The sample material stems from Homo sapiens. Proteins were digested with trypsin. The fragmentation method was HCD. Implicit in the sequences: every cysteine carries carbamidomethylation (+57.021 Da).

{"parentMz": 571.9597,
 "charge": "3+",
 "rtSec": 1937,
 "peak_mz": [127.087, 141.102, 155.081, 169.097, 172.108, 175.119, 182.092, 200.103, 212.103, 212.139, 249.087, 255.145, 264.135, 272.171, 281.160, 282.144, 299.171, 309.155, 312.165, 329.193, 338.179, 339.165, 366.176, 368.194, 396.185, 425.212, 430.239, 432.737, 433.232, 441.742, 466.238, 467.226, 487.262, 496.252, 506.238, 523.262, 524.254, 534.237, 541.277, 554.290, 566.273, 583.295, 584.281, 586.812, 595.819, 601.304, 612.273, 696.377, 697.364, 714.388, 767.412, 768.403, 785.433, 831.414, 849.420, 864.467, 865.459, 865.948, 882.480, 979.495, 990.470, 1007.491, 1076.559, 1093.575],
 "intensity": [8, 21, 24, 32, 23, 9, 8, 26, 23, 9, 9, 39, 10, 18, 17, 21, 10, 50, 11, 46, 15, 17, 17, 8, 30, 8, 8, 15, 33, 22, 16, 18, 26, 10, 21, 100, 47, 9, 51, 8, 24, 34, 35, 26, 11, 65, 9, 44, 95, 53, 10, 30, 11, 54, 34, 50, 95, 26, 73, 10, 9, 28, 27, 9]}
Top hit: [-17.0265]-QAVGGAGPPNPAINGSAPR
Confidence: 99%
Modified residues: cyclisation to pyroglutamate on the N-terminus; Chemical formula: C73H116N24O24; Monoisotopic mass: 1712.8594 Da; Bonds covered: 15 of 18; Protein: SHC-transforming protein 1 (SHC1, P29353); Precursor neutral mass: 1712.857 Da
Fragment assignments: 175.119 y1, 272.171 y2, 172.108 y3^2, 430.239 y4, 487.262 y5, 601.304 y6, 714.388 y7, 785.433 y8, 882.480 y9, 441.742 y9^2, 1093.575 y11, 595.819 y12^2, 282.144 b3, 339.165 b4, 396.185 b5, 467.226 b6, 524.254 b7, 255.145 y2-NH3, 583.295 y6-H2O, 584.281 y6-NH3, 696.377 y7-H2O, 697.364 y7-NH3, 767.412 y8-H2O, 768.403 y8-NH3, 864.467 y9-H2O, 865.459 y9-NH3, 432.737 y9-H2O^2, 433.232 y9-NH3^2, 979.495 y10-NH3, 1076.559 y11-NH3, 586.812 y12-H2O^2, 264.135 b3-H2O, 506.238 b7-H2O, 155.081 a2, 368.194 a5, 496.252 a7, 141.102 internal PA-CO, 169.097 internal PA, 212.103 internal PN, 299.171 internal AIN, 309.155 internal PPN, 366.176 internal GPPN